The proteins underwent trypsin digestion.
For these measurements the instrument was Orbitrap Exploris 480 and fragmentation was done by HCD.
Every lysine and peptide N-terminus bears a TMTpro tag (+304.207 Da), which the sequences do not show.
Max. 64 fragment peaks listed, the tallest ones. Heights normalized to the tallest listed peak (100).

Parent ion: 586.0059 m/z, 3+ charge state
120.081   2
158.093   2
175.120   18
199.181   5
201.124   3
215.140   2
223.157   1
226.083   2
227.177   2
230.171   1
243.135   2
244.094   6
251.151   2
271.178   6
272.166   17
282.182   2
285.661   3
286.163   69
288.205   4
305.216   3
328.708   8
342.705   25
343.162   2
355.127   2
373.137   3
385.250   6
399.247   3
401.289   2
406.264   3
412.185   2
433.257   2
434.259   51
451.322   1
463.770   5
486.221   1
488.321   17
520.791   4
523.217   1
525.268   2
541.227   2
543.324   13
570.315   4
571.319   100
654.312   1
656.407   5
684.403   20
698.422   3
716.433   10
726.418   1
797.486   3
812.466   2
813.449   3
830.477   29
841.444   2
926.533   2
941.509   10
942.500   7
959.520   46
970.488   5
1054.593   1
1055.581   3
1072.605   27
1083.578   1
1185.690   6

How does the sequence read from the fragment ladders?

The precursor is at m/z 586.0059, its charge is 3+, and its neutral mass is 1754.996 Da.

Reading from the C-terminal end, the y series starts at water plus a proton (19.018):
y1 175.120: +156.102 = R
y2 288.205: +113.085 = L/I
y3 401.289: +113.084 = L/I
y4 488.321: +87.032 = S
y6 716.433: +228.112 = a gap, perhaps D + L/I, or E + V, or M + P
y7 830.477: +114.044 = N
y8 959.520: +129.043 = E
y9 1072.605: +113.085 = L/I
y10 1185.690: +113.085 = L/I
Remainder from the last y ion to MH+: 570.31 = a gap, perhaps E + H, after taking off the terminal +304.21

b series from the N-terminal end, starting value H+ (1.007):
b1 434.259: +433.252 = E with the terminal +304.21
b2 571.319: +137.060 = H
b3 684.403: +113.084 = L/I
b4 797.486: +113.083 = L/I
b5 926.533: +129.047 = E

These singly charged ions give only part of the sequence: EHLLEN<228.112>SLLR. L stands for leucine or isoleucine, which have the same mass.

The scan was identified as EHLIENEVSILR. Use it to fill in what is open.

228.112 = EV (calculated 228.111)
Peptide mass: 1754.985 Da (calculated).

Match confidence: secure, 99%
Identified fragments:
y1-NH3+	158.093
y1+	175.120
LI-CO internal	199.181
SI internal	201.124
IE-CO internal	215.140
HL-CO internal	223.157
EN-H2O internal	226.083
LI internal	227.177
IE internal	243.135
EN internal	244.094
HL internal	251.151
y2-NH3+	271.178
b2++	286.163
y2+	288.205
cleaved tag	305.216
b3++	342.705
NEV internal	343.162
ENE-H2O internal	355.127
ENE internal	373.137
b4++	399.247
y3+	401.289
a1+	406.264
b1+	434.259
b5++	463.770
IENE internal	486.221
y4+	488.321
b6++	520.791
a2+	543.324
b2+	571.319
a3+	656.407
b3+	684.403
y6-H2O+	698.422
y6+	716.433
b4+	797.486
y7-H2O+	812.466
y7-NH3+	813.449
y7+	830.477
b5+	926.533
y8-H2O+	941.509
y8-NH3+	942.500
y8+	959.520
y9-H2O+	1054.593
y9-NH3+	1055.581
y9+	1072.605
y10+	1185.690